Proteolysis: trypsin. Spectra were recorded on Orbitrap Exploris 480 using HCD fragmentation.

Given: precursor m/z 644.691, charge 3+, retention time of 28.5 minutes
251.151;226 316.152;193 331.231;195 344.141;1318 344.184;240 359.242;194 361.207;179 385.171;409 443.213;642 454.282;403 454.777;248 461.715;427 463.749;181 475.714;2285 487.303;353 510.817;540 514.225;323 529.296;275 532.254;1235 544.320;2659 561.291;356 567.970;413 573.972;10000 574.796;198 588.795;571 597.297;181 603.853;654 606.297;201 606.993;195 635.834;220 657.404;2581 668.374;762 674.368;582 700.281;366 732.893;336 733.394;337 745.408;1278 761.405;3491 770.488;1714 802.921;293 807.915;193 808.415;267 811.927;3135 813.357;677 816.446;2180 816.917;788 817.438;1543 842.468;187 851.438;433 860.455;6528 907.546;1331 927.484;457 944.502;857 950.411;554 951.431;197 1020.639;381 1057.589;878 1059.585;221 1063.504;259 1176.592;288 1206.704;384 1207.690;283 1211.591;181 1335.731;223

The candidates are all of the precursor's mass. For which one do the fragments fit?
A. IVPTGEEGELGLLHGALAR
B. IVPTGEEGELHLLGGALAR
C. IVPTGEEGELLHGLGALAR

Pick B, IVPTGEEGELHLLGGALAR. Matched b and y ions per candidate: 14 for A, 17 for B and 15 for C.

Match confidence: 99%
Fragment annotation: 251.151 internal LH; 359.242 y3; 385.171 internal PTGE; 454.282 y9²⁺; 487.303 y5; 510.817 y10²⁺; 544.320 y6; 573.972 y17³⁺; 603.853 y12²⁺; 606.993 y18³⁺; 657.404 y7; 668.374 y13²⁺; 732.893 y14²⁺; 733.394 y14²⁺ isotope; 761.405 y15²⁺; 770.488 y8; 802.921 y16-H2O²⁺; 811.927 y16²⁺; 860.455 y17²⁺; 907.546 y9; 1020.639 y10; 1206.704 y12; 1335.731 y13
Probably co-isolated: TELQAALDDALK/2 at m/z 644.34, with 344.184 b3; 561.291 y5; 674.368 y6; 745.408 y7; 816.446 y8; 944.502 y9; 1057.589 y10